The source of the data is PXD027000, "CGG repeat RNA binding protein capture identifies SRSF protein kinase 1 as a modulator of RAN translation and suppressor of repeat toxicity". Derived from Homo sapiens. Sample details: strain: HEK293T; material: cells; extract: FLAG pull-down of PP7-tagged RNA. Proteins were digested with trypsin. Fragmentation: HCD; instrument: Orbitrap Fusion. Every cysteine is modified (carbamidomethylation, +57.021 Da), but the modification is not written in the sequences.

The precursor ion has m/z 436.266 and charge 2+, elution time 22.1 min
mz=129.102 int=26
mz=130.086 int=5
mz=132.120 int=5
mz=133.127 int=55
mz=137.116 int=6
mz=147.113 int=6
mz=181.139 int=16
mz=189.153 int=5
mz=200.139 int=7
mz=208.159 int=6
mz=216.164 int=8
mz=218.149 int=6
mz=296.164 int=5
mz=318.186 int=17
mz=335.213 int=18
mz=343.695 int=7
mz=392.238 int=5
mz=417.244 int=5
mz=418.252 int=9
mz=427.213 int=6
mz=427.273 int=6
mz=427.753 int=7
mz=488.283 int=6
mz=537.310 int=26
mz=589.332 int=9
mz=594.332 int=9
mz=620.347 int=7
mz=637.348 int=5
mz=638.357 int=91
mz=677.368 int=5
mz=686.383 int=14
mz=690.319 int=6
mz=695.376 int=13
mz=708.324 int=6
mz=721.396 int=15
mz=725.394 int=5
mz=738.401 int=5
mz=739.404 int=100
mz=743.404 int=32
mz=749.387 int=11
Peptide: K(+4)TTTTPGR(+6)
Probability: 99%
Modifications: a SILAC label on K1 and a heavy SILAC label on R8; Calculated monoisotopic mass: 870.5168 Da; Backbone bonds with an ion: 4 of 7; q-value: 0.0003; From protein: High mobility group protein HMG-I/HMG-Y (HMGA1, P17096); Precursor neutral mass: 870.517 Da
Identified fragments:
mz=129.102 int=26 [n/a]
mz=130.086 int=5 [n/a]
mz=132.120 int=5 [n/a]
mz=133.127 int=55 [n/a]
mz=137.116 int=6 [n/a]
mz=147.113 int=6 [n/a]
mz=181.139 int=16 [y1]
mz=189.153 int=5 [n/a]
mz=200.139 int=7 [n/a]
mz=208.159 int=6 [n/a]
mz=216.164 int=8 [b2-18]
mz=218.149 int=6 [n/a]
mz=296.164 int=5 [n/a]
mz=318.186 int=17 [y3-17]
mz=335.213 int=18 [y3]
mz=343.695 int=7 [n/a]
mz=392.238 int=5 [n/a]
mz=417.244 int=5 [n/a]
mz=418.252 int=9 [y4-18]
mz=427.213 int=6 [n/a]
mz=427.273 int=6 [n/a]
mz=427.753 int=7 [prec-17(2+)]
mz=488.283 int=6 [n/a]
mz=537.310 int=26 [n/a]
mz=589.332 int=9 [n/a]
mz=594.332 int=9 [n/a]
mz=620.347 int=7 [y6-18]
mz=637.348 int=5 [n/a]
mz=638.357 int=91 [y6]
mz=677.368 int=5 [n/a]
mz=686.383 int=14 [n/a]
mz=690.319 int=6 [n/a]
mz=695.376 int=13 [n/a]
mz=708.324 int=6 [n/a]
mz=721.396 int=15 [y7-18]
mz=725.394 int=5 [n/a]
mz=738.401 int=5 [n/a]
mz=739.404 int=100 [y7]
mz=743.404 int=32 [n/a]
mz=749.387 int=11 [n/a]